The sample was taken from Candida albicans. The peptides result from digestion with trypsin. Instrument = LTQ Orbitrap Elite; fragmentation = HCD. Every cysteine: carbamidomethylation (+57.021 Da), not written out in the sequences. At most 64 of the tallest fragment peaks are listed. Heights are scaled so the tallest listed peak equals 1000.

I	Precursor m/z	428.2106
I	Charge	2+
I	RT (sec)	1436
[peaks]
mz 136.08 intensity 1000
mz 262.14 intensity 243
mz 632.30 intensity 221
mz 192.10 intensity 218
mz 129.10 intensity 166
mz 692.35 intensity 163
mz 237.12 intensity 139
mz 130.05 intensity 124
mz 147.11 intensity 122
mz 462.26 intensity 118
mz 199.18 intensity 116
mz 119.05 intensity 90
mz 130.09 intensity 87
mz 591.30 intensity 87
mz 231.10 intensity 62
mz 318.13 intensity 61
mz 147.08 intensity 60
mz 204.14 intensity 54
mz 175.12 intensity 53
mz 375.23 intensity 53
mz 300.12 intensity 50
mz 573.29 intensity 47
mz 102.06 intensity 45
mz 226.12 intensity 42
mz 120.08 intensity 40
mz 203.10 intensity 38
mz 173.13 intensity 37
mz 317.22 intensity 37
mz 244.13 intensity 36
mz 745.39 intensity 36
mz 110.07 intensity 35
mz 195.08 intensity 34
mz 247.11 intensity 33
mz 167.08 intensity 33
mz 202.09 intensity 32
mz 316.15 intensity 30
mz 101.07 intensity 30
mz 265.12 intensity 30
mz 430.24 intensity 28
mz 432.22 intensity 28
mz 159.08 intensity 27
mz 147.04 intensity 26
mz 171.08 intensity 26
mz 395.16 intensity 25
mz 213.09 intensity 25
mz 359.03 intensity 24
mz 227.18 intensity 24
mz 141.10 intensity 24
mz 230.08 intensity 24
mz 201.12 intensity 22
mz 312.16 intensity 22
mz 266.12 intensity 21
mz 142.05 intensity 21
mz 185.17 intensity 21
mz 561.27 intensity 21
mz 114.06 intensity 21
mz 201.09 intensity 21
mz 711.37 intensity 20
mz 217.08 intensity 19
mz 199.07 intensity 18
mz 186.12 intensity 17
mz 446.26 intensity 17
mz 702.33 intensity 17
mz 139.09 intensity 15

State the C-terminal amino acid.
K, that is, lysine.

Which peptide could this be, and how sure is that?
YTESIDK (confident)

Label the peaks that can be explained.
mz,ion
147.11,y1
262.14,y2
375.23,y3
462.26,y4
591.30,y5
692.35,y6
265.12,b2
129.10,y1-H2O
130.09,y1-NH3
244.13,y2-H2O
573.29,y5-H2O
247.11,b2-H2O
237.12,a2
173.13,SI-CO internal
199.07,ES-H2O internal
201.12,SI internal
203.10,TE-CO internal
213.09,TE-H2O internal
217.08,ES internal
231.10,TE internal
300.12,TES-H2O internal
316.15,SID internal
318.13,TES internal
102.06,Imm-E
136.08,Imm-Y